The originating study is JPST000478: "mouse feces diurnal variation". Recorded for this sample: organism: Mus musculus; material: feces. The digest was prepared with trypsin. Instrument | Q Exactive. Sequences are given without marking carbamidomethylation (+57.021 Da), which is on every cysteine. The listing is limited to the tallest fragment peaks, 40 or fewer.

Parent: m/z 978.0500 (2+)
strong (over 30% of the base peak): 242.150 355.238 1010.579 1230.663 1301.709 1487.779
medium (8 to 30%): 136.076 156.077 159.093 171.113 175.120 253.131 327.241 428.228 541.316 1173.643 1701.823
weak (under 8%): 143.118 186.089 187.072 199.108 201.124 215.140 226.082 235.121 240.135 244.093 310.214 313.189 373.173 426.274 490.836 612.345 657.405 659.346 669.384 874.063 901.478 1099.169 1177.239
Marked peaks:
| m/z | ion |
|---|---|
| 175.120 | y1 +R |
| 657.405 | y7 |
| 1010.579 | y11 |
| 1173.643 | y12 +Y |
| 1230.663 | y13 +G |
| 1301.709 | y14 +A |
| 1487.779 | y15 +W |
| 171.113 | b2 +IG |
| 242.150 | b3 +A |
| 355.238 | b4 +I |
| 143.118 | a2 |
| 327.241 | a4 |
| 186.089 | int(GQ) |
| 428.228 | int(LWAG) |
| 136.076 | imm. Y |
| 159.093 | imm. W |
Sequence: IGAILWAGYPGQAGGLAIAR, 99%
Modified residues: none
Chemical formula: C91H143N25O23
Monoisotopic mass: 1954.0789 Da
Share of listed intensity explained: 73%
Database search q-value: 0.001
Order not shown by the fragments: I1-G2, P10-A13, G14-A19